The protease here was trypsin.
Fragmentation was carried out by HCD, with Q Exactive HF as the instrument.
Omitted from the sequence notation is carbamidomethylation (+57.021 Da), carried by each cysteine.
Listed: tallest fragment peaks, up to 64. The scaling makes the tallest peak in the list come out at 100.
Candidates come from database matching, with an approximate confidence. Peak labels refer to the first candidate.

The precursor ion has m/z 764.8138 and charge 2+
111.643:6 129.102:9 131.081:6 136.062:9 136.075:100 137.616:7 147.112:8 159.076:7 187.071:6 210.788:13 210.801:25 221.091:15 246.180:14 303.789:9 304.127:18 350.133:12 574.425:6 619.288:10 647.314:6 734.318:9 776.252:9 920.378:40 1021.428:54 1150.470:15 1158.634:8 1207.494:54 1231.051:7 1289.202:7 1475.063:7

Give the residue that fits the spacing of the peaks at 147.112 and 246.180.
Gap: 99.068 | Match: valine (V) | Residue mass: 99.068

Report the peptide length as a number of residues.
Peptide length = 14 residues.

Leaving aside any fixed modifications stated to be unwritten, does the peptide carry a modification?
No, there is none to report.

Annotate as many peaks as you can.
129.102 -> y1-H2O | 131.081 -> a2 | 136.075 -> immonium Y | 147.112 -> y1 | 159.076 -> b2 | 187.071 -> internal GE | 221.091 -> internal YG | 246.180 -> y2 | 304.127 -> b3-H2O | 350.133 -> internal YGE | 619.288 -> y5 | 734.318 -> y6 | 920.378 -> y8 | 1021.428 -> y9 | 1150.470 -> y10 | 1207.494 -> y11

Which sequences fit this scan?
GTYGETGEDDEEVK (prob. 99%)

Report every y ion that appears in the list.
y1, y2, y5, y6, y8, y9, y10 and y11.

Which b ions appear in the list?
b2.